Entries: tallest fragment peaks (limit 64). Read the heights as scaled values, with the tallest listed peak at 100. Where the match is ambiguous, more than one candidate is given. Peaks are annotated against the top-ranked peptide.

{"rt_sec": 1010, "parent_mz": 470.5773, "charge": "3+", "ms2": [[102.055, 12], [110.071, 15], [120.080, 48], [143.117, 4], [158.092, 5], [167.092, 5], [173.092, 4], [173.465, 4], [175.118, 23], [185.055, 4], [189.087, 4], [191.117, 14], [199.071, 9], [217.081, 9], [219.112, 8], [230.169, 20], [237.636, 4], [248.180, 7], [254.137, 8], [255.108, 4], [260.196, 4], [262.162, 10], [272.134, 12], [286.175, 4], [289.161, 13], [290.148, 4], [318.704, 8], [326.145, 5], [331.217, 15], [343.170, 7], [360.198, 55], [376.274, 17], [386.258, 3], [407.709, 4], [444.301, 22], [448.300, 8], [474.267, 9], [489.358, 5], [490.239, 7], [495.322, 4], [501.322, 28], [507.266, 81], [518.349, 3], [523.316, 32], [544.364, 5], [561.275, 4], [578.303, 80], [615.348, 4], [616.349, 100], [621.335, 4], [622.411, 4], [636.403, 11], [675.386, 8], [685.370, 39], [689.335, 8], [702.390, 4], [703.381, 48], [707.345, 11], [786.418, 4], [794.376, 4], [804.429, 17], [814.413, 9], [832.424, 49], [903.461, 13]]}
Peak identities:
  616.349 b4+
  507.266 y4+
  578.303 y5+
  360.198 y3+
  832.424 b6+
  703.381 b5+
  120.080 imm F
  685.370 b5-H2O+
  501.322 b3+
  175.118 y1+
  444.301 b2+
  230.169 whole tag
  804.429 a6+
  331.217 b1+
  191.117 AF-CO internal
  903.461 b7+
  289.161 y2+
  272.134 y2-NH3+
  102.055 imm E
  707.345 y6+
  814.413 b6-H2O+
  217.081 SE internal
  199.071 SE-H2O internal
  689.335 y6-H2O+
  675.386 a5+
  219.112 AF internal
  254.137 y4++
  343.170 y3-NH3+
  490.239 y4-NH3+
  158.092 y1-NH3+
  561.275 y5-NH3+
  189.087 SE-CO internal
  290.148 AFA internal
  794.376 y7+
Potential peptides:
- [TMT6plex]-TLGDSEAFANR, probability 0.99
Modified residues: a TMT 6/10/11-plex tag on the N-terminus | Chemical formula: C57[13C]4H97N16[15N]O21 | Theoretical neutral mass: 1408.7149 Da | Precursor mass error: -3.5 ppm | Backbone bonds with an ion: 10 of 10 | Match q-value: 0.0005 | From protein: Importin N-terminal domain-containing protein (CTHT_0061850, G0SFF4) | Protein positions: 843-853 | Taxon: Chaetomium thermophilum

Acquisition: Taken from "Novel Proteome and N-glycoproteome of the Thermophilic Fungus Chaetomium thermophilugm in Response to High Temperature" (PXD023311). In terms of species, the sample is from Thermochaetoides thermophila. Recorded for this sample: strain: CGMCC 3.17990; material: mycelium; medium: CCM medium; time: 3 days growth; temperature: 30, 50 and 55 °C mixed in one TMT set; fraction: 11. The digesting enzyme was trypsin. Setup: Q Exactive Plus, HCD.